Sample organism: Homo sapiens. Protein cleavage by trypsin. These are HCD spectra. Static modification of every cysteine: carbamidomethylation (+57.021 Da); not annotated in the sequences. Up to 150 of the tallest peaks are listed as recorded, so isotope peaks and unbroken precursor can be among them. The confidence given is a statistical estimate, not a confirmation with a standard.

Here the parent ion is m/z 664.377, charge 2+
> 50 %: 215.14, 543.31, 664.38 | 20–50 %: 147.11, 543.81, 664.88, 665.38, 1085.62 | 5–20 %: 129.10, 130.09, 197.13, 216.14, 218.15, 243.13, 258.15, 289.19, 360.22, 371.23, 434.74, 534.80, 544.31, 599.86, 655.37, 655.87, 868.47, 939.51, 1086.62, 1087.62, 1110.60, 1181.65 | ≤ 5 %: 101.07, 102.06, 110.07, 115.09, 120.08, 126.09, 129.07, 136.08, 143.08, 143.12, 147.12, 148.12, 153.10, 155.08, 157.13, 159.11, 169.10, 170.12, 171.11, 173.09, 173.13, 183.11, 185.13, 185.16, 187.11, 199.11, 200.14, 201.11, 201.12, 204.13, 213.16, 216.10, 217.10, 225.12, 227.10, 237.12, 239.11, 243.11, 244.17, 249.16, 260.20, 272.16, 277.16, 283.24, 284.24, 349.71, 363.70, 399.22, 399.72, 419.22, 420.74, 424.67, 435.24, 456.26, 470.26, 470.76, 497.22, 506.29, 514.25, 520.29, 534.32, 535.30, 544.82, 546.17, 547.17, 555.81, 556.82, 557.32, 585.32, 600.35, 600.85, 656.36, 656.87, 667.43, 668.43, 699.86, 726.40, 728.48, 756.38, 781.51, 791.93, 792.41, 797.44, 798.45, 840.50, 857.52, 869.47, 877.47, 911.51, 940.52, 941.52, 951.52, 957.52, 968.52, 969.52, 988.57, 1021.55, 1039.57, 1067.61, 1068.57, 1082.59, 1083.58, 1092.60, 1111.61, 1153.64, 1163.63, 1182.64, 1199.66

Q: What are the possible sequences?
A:
1. EIPMERVIAAAK | 99%

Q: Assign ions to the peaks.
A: 102.06 a1; 115.09 AA-CO internal; 129.10 y1-H2O; 130.09 y1-NH3; 143.08 AA internal; 147.11 y1; 148.12 y1 M+1; 157.13 IA-CO internal; 185.13 IA internal; 185.16 VI-CO internal; 200.14 y2-H2O; 201.12 y2-NH3; 213.16 VI internal; 215.14 a2; 216.14 a2 M+1; 218.15 y2; 225.12 b2-H2O; 243.13 b2; 272.16 y3-NH3; 289.19 y3; 360.22 y4; 419.22 b7-H2O 2+; 514.25 PMER internal; 520.29 b9 2+; 534.80 y10-NH3 2+; 535.30 y10-NH3 2+ M+1; 543.31 y10 2+; 543.81 y10 2+ M+1; 544.31 y10 2+ M+2; 555.81 b10 2+; 599.86 y11 2+; 600.35 y11 2+ M+1; 600.85 y11 2+ M+2; 655.37 precursor-H2O 2+; 655.87 precursor-H2O 2+ M+1; 664.38 precursor 2+; 664.88 precursor 2+ M+1; 665.38 precursor 2+ M+2; 726.40 PMERVI internal; 728.48 y7; 756.38 b6; 840.50 y8-NH3; 857.52 y8; 968.52 b8; 969.52 b8 M+1; 988.57 y9; 1021.55 b9-H2O; 1039.57 b9; 1067.61 y10-H2O; 1085.62 y10; 1086.62 y10 M+1; 1087.62 y10 M+2; 1092.60 b10-H2O; 1110.60 b10; 1111.61 b10 M+1; 1153.64 a11; 1163.63 b11-H2O; 1181.65 b11